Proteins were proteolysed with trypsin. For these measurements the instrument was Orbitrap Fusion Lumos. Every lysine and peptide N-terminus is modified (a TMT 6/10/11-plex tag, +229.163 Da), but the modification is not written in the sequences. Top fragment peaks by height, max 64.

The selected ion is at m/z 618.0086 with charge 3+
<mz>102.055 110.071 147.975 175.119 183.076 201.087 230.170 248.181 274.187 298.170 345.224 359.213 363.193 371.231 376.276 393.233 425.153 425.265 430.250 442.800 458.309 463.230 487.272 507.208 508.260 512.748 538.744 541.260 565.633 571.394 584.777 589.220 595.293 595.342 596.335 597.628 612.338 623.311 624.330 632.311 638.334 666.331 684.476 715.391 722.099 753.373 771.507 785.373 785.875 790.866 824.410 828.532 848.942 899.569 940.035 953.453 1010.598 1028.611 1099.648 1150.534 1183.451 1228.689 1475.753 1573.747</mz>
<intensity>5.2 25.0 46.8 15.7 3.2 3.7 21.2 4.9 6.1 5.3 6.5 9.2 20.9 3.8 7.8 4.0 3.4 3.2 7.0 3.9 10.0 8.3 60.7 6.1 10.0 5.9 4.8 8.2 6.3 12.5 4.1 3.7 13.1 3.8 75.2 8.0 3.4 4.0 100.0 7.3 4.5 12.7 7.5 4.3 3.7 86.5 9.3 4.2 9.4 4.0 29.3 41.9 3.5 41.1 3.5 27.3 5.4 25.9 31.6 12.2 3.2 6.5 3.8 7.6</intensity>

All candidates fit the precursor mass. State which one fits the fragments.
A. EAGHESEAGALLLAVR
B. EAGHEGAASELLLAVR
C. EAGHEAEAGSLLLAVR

C, EAGHEAEAGSLLLAVR. Matches among the b and y ions: 14 for A, 14 for B and 22 for C.

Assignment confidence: near certain, 99%
Peak labels:
m/z 624.330: b4
m/z 753.373: b5
m/z 596.335: a4
m/z 487.272: b3
m/z 828.532: y8
m/z 899.569: y9
m/z 1099.648: y11
m/z 824.410: b6
m/z 953.453: b7
m/z 1028.611: y10
m/z 110.071: immonium H
m/z 230.170: cleaved tag
m/z 175.119: y1
m/z 571.394: y5
m/z 1150.534: b10-H2O
m/z 458.309: y4
m/z 771.507: y7
m/z 359.213: b1
m/z 541.260: b9++
m/z 684.476: y6
m/z 632.311: b11-H2O++
m/z 430.250: b2
m/z 345.224: y3
m/z 1228.689: y12
m/z 274.187: y2
m/z 512.748: b8++
m/z 1010.598: y10-H2O
m/z 102.055: immonium E
m/z 584.777: b10++
m/z 371.231: internal GSLL
m/z 201.087: internal EA
m/z 612.338: parent-NH3+++
m/z 183.076: internal EA-H2O